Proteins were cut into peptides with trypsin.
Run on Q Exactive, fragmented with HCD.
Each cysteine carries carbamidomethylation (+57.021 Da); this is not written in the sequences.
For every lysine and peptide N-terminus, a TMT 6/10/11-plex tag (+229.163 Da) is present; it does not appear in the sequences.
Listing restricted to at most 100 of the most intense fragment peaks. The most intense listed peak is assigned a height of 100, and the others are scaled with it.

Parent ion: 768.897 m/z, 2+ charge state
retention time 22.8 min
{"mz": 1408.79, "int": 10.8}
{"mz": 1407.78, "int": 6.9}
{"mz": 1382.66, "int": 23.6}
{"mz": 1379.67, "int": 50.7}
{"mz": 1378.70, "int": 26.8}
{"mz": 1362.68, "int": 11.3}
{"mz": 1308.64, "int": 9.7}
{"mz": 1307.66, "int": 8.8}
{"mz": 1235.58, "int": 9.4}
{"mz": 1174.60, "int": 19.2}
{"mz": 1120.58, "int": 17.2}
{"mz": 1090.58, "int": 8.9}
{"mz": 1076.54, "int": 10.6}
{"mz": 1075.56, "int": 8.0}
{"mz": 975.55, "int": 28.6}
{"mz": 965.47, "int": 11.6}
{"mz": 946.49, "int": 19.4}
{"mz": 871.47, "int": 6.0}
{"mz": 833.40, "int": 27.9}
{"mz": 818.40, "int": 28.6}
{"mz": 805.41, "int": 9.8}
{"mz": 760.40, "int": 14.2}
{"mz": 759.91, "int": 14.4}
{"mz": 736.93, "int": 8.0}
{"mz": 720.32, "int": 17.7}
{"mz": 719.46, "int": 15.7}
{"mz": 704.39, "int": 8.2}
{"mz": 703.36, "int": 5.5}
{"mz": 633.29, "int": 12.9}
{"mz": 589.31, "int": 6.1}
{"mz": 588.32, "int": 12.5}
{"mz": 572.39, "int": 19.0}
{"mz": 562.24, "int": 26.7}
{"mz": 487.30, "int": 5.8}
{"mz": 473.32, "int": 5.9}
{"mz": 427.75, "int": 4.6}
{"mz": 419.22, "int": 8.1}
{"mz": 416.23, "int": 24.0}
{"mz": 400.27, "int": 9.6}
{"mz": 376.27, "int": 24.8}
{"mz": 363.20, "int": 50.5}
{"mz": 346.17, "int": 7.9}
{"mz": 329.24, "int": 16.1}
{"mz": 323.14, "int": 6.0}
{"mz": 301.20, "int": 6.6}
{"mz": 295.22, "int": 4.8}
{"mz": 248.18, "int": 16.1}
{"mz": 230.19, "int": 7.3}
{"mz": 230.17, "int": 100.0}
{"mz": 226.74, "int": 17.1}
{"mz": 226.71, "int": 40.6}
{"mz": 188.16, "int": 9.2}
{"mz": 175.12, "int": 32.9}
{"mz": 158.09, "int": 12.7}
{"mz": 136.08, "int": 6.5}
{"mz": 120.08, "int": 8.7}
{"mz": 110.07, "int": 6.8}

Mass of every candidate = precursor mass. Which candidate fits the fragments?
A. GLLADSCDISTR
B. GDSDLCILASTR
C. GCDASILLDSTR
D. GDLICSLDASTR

C (GCDASILLDSTR). Matched b and y ions: 6 for A, 4 for B, 12 for C and 4 for D.

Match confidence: very high, 99%
Fragment matches: {"158.09": "y1-NH3+", "175.12": "y1+", "230.17": "intact tag", "346.17": "y3-NH3+", "363.20": "y3+", "419.22": "a2+", "562.24": "b3+", "633.29": "b4+", "704.39": "y6+", "720.32": "b5+", "759.91": "p-H2O++", "760.40": "p-NH3++", "805.41": "a6+", "833.40": "b6+", "946.49": "b7+", "975.55": "y9+", "1090.58": "y10+", "1174.60": "b9+", "1362.68": "b11+"}
Probable second peptide in the scan: VASSEDFPVK (2+), giving y1+ 376.27, b2+ 400.27, b3+ 487.30, y3+ 572.39, y4+ 719.46, b6+ 818.40, b7+ 965.47